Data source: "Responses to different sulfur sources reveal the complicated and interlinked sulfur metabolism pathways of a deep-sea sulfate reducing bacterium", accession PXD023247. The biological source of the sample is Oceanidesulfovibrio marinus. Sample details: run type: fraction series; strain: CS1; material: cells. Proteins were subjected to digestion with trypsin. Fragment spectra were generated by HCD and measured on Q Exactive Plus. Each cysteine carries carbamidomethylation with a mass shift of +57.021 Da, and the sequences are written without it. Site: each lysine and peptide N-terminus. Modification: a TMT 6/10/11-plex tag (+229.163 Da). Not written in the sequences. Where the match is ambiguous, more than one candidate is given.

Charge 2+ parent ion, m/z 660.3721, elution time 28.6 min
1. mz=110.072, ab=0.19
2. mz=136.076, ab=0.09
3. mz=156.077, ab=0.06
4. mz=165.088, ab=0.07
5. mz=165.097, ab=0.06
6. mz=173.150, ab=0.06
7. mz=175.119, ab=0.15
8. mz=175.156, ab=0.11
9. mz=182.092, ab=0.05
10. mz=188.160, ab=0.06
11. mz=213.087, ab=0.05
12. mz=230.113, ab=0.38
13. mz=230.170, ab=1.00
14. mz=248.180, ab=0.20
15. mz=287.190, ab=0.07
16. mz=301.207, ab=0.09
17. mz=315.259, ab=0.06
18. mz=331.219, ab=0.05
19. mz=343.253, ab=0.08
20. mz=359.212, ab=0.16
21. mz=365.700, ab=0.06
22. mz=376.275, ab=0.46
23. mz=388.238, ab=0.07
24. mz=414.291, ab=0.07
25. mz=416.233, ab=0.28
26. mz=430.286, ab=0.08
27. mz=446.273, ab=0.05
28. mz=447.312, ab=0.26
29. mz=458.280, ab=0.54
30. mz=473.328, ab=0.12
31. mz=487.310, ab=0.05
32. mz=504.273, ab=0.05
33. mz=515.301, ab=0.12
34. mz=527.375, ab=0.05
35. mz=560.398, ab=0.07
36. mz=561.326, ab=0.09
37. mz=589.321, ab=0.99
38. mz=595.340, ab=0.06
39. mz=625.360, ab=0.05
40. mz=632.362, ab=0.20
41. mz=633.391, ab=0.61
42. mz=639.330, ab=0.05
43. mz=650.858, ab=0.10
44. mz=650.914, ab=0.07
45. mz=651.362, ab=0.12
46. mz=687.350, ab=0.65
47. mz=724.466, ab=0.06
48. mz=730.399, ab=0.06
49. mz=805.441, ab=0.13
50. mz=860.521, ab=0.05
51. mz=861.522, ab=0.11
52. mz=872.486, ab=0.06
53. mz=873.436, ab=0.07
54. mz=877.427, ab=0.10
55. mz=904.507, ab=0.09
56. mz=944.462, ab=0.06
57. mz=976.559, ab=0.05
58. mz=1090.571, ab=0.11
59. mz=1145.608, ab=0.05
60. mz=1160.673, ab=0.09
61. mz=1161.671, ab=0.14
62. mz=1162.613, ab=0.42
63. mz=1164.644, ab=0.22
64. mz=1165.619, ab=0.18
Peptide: GEVGDWAK
ID confidence: 99%
PTMs: only the fixed ones
Chemical formula: C54[13C]8H96N12[15N]2O17
Precursor error: +0.7 ppm
Intensity explained: 40%
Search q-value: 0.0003
Source protein: Flavodoxin (DQK91_10335, A0A6P1ZH82)
Location: 133-140
Species: Oceanidesulfovibrio marinus
Observed mass: 1318.730 Da
Cleavage: one end was not made by the enzyme
Order not shown by the fragments: G4-D5
Marked peaks: 230.170 (cleaved tag), 287.190 (b1), 376.275 (y1), 388.238 (a2), 416.233 (b2), 430.286 (y2-NH3), 447.312 (y2), 487.310 (a3), 515.301 (b3), 633.391 (y3), 651.362 (precursor-H2O(2+)), 687.350 (b5), 805.441 (y5), 873.436 (b6), 904.507 (y6), 944.462 (b7)